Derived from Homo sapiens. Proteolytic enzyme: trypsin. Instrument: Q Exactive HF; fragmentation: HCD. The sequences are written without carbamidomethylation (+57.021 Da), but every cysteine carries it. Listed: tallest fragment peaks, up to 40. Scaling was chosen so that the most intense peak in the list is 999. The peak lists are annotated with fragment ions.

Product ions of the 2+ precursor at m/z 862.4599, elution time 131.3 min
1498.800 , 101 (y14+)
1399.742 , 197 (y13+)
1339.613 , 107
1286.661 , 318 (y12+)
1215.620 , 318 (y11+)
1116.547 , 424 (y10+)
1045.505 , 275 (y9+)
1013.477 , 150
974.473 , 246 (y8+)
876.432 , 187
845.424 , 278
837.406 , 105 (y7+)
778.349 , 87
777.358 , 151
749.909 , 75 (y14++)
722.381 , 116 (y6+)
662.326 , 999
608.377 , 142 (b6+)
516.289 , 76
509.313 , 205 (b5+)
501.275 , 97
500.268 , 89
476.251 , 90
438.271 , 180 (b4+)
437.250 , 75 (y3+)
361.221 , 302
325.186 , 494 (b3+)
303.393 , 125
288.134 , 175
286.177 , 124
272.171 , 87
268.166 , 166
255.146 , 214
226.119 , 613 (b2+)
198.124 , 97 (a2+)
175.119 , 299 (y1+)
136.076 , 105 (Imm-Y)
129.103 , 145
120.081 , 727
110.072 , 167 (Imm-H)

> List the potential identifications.
PQVLAVAAHDVGEYVR [high, 99%]

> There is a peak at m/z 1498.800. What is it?
Peak at m/z 1498.800, assigned y14+: the last 14 residues (VLAVAAHDVGEYVR), charge 1+.

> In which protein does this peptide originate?
V-type proton ATPase subunit H (ATP6V1H, Q9UI12), residues 404 to 419.